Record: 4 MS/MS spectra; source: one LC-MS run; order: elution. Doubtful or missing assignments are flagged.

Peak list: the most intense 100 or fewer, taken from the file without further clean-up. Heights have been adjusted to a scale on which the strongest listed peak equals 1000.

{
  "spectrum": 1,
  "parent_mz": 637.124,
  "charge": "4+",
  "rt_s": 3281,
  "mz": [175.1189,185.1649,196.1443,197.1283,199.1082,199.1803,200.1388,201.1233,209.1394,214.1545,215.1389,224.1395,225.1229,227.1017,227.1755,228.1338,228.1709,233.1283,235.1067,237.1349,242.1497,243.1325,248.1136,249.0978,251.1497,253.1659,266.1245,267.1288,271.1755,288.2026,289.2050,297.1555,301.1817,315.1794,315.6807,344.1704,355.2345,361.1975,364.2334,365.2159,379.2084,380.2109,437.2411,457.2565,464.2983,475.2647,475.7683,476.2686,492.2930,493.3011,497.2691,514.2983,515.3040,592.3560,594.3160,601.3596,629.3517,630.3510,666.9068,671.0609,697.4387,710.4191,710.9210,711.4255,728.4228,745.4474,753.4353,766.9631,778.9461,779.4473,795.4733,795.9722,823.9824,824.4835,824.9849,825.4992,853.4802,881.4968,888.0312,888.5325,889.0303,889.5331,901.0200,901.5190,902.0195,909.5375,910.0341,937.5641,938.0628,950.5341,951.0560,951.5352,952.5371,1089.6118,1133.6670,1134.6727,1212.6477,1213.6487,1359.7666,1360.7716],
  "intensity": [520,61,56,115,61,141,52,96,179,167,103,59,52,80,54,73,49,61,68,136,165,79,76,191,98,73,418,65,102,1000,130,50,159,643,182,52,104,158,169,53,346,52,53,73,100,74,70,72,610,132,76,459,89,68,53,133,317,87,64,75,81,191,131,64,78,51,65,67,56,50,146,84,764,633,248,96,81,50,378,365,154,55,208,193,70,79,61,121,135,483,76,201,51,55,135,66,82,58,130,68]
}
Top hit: HQIIHVK(carb)GGLSLIRPPLEPEIR
ID confidence: 0.90
Other possibilities: none in contention
Chemical formula: C115H193N35O30; Bond coverage: 15 of 21
Identified fragments:
y1: 175.1189
EP-CO internal: 199.1082
II-CO internal: 199.1803
LS internal: 201.1233
HV-CO internal: 209.1394
QI-CO internal: 214.1545
LE-CO internal: 215.1389
LE-H2O internal: 225.1229
EP internal: 227.1017
II internal: 227.1755
GGL internal: 228.1338
HV internal: 237.1349
QI internal: 242.1497
LE internal: 243.1325
b2-H2O: 248.1136
b2-NH3: 249.0978
IH internal: 251.1497
b2: 266.1245
b2 isotope: 267.1288
y2-NH3: 271.1755
y2: 288.2026
y2 isotope: 289.2050
b5++: 315.1794
b5++ isotope: 315.6807
QII internal: 355.2345
b3-H2O: 361.1975
IIH internal: 364.2334
b3: 379.2084
b3 isotope: 380.2109
PPLE internal: 437.2411
a4: 464.2983
b4-NH3: 475.2647
b4: 492.2930
b4 isotope: 493.3011
y4-NH3: 497.2691
y4: 514.2983
y4 isotope: 515.3040
y10-H2O++: 601.3596
b5: 629.3517
b5 isotope: 630.3510
y11++: 666.9068
y12++: 710.4191
y12++ isotope: 710.9210
y12++ 2nd isotope: 711.4255
b6: 728.4228
b20+++: 753.4353
y13++: 766.9631
y14++: 795.4733
y14++ isotope: 795.9722
y15++: 823.9824
y15++ isotope: 824.4835
y15++ 2nd isotope: 824.9849
y7: 853.4802
y16-NH3++: 901.0200
y16-NH3++ isotope: 901.5190
y16-NH3++ 2nd isotope: 902.0195
y16++: 909.5375
y16++ isotope: 910.0341
y8: 950.5341
y8 isotope: 951.5352
y8 2nd isotope: 952.5371
y9-NH3: 1089.6118

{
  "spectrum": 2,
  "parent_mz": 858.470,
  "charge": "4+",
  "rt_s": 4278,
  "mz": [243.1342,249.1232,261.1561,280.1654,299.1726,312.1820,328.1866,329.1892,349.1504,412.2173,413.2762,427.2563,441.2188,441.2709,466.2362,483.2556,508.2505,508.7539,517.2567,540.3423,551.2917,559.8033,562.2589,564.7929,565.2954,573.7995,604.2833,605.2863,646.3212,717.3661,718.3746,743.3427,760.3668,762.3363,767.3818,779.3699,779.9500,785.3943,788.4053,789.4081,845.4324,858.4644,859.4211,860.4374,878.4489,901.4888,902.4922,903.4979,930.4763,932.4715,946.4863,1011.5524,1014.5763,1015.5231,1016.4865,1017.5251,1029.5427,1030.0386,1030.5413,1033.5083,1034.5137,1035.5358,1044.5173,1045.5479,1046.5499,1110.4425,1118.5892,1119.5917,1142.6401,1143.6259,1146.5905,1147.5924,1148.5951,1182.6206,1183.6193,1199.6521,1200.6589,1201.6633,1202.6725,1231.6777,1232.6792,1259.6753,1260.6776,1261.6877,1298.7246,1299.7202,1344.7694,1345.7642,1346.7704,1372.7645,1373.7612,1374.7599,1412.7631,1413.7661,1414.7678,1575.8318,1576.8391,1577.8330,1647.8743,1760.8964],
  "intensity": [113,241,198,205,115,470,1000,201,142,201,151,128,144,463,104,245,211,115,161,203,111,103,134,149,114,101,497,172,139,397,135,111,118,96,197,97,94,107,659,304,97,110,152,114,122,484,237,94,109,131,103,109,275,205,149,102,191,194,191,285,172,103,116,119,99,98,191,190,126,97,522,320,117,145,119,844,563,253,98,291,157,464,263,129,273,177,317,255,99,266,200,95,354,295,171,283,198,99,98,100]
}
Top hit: TFSGNRPSVSLLLPSLNAYNVGQLLAIYEHR at M+1
ID confidence: 0.90
Other possibilities: none in contention
Chemical formula: C155H245N43O45; Bond coverage: 20 of 30
Identified fragments:
b2: 249.1232
LNA internal: 299.1726
y2: 312.1820
NAY internal: 349.1504
PSLN internal: 412.2173
VSLL internal: 413.2762
y3: 441.2188
PSLNA internal: 483.2556
b10-H2O++: 508.2505
b10-H2O++ isotope: 508.7539
b10++: 517.2567
b11-H2O++: 564.7929
b11-H2O++ isotope: 565.2954
b11++: 573.7995
y4: 604.2833
y4 isotope: 605.2863
PSLNAY internal: 646.3212
y5: 717.3661
y5 isotope: 718.3746
b7-NH3: 743.3427
b7: 760.3668
y6: 788.4053
y6 isotope: 789.4081
y7: 901.4888
y7 isotope: 902.4922
y7 2nd isotope: 903.4979
b9: 946.4863
y8: 1014.5763
b10-NH3: 1016.4865
y18++: 1029.5427
y18++ isotope: 1030.0386
y18++ 2nd isotope: 1030.5413
b10: 1033.5083
b10 isotope: 1034.5137
a11: 1118.5892
a11 isotope: 1119.5917
y9: 1142.6401
b11: 1146.5905
b11 isotope: 1147.5924
b11 2nd isotope: 1148.5951
y10-NH3: 1182.6206
y10-NH3 isotope: 1183.6193
y10: 1199.6521
y10 isotope: 1200.6589
y10 2nd isotope: 1201.6633
y10 3rd isotope: 1202.6725
a12: 1231.6777
a12 isotope: 1232.6792
b12: 1259.6753
b12 isotope: 1260.6776
b12 2nd isotope: 1261.6877
y11: 1298.7246
y11 isotope: 1299.7202
a13: 1344.7694
a13 isotope: 1345.7642
a13 2nd isotope: 1346.7704
b13: 1372.7645
b13 isotope: 1373.7612
b13 2nd isotope: 1374.7599
y12: 1412.7631
y12 isotope: 1413.7661
y12 2nd isotope: 1414.7678
y13: 1575.8318
y13 isotope: 1576.8391
y13 2nd isotope: 1577.8330
y15: 1760.8964

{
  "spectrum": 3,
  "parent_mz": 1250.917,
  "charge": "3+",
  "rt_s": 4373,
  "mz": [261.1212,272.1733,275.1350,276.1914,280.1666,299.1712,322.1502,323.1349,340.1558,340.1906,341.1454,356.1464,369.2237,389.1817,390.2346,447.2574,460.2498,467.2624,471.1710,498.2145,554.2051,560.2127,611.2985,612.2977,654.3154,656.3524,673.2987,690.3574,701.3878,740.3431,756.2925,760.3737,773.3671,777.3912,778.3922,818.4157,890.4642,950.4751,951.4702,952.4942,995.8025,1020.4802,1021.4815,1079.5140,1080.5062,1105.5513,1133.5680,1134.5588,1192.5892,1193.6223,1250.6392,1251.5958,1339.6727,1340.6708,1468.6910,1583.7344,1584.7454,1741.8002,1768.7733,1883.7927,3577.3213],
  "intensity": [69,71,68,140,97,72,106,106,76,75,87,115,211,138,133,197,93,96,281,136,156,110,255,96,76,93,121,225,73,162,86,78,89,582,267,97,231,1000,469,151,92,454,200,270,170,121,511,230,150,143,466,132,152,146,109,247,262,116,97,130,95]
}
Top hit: YLLAHGYSDIPEEDTFTNVDEFLEPLELC(cam)YR at M+2
ID confidence: 0.70
Other possibilities: YLLAHGYSDIPEEDTFTN(deam)VDEFLEPLELC(cam)YR at M+1 (0.20)
The extra dalton could be deamidation or an isotope peak.
Identified fragments (best match):
PEE internal: 356.1464
b3: 390.2346
PEED internal: 471.1710
y3: 498.2145
y4: 611.2985
y4 isotope: 612.2977
y5: 740.3431
b7: 818.4157
y7: 950.4751
y7 isotope: 951.4702
b9: 1020.4802
b9 isotope: 1021.4815
y8: 1079.5140
b10: 1133.5680
y9: 1192.5892
y10: 1339.6727
y10 isotope: 1340.6708
y11: 1468.6910
y12: 1583.7344
y12 isotope: 1584.7454

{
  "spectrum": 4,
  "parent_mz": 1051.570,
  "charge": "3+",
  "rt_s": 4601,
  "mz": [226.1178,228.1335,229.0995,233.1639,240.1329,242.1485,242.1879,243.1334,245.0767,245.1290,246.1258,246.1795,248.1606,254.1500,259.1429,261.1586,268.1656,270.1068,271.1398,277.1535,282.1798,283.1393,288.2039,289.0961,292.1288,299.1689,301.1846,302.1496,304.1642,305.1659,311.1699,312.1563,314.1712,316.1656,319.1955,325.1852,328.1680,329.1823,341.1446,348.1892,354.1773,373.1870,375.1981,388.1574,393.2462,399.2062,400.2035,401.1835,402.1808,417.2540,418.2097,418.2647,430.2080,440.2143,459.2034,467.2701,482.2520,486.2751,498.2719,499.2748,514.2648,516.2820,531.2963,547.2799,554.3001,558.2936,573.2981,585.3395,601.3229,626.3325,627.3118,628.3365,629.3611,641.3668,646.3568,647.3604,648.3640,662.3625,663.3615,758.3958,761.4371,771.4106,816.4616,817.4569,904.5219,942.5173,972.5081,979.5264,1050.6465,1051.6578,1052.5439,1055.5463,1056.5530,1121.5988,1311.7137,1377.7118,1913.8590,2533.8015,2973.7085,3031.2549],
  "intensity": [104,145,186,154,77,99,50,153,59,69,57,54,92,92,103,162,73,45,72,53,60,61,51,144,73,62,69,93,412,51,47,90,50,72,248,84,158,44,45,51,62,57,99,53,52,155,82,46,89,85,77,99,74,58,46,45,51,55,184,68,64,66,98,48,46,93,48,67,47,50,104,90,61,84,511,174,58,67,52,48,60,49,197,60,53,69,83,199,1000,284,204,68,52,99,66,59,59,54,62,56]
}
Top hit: GVFINPAFIEPFGLTLIEAAAYGLPMVATK at M+2
ID confidence: 0.90
Other possibilities: none in contention
Chemical formula: C151H232N32O39S; Bond coverage: 10 of 29
Identified fragments:
y2: 248.1606
GLP internal: 268.1656
NPA internal: 283.1393
AYG internal: 292.1288
y3-H2O: 301.1846
PFG internal: 302.1496
b3: 304.1642
b3 isotope: 305.1659
IEA internal: 314.1712
PAF internal: 316.1656
y3: 319.1955
INP internal: 325.1852
PMV internal: 328.1680
GLPM internal: 399.2062
y4: 418.2647
NPAF internal: 430.2080
b5-NH3: 514.2648
PFGLT internal: 516.2820
b5: 531.2963
PAFIE internal: 558.2936
b6: 628.3365
PFGLTL internal: 629.3611
y6: 646.3568
y6 isotope: 647.3604
y6 2nd isotope: 648.3640
y8: 816.4616
y9: 979.5264
y11: 1121.5988

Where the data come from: Proteins were cut into peptides with trypsin. The spectra were recorded with HCD fragmentation.